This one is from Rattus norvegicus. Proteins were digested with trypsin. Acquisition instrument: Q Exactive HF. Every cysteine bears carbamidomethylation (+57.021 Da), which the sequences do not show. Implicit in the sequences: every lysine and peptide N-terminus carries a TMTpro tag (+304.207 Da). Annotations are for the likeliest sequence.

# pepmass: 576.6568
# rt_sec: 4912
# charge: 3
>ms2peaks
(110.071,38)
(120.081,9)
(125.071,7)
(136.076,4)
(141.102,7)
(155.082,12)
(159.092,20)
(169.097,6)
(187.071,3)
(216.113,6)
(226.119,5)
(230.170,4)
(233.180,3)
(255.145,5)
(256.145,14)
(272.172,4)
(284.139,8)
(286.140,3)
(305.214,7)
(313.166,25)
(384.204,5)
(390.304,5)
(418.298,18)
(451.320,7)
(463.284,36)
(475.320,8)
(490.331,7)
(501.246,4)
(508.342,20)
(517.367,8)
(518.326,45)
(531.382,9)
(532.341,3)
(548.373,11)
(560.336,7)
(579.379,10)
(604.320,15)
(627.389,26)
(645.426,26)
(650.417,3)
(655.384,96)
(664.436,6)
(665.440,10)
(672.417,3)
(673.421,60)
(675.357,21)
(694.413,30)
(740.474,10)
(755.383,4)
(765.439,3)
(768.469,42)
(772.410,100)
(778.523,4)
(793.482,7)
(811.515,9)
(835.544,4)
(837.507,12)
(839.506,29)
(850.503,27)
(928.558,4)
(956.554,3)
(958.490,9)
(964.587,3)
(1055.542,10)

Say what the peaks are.
y2 at 272.17; y5 at 604.32; y6 at 675.36; y7 at 772.41; y8 at 958.49; y9 at 1055.54; b2 at 463.28; b3 at 560.34; b4 at 673.42; b6 at 956.55; y2-17 at 255.15; y7-17 at 755.38; a3 at 532.34; a4 at 645.43; a6 at 928.56; int. PAG at 226.12; int. PAGFQ at 501.25; imm F at 120.08; imm W at 159.09; whole tag at 305.21

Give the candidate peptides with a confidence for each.
TGPLPWPAGFQPR [near certain]

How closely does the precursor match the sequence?
m/z calculated: 576.6566. Resulting error: +0.3 ppm.

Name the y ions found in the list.
y2, y5, y6, y7, y8 and y9.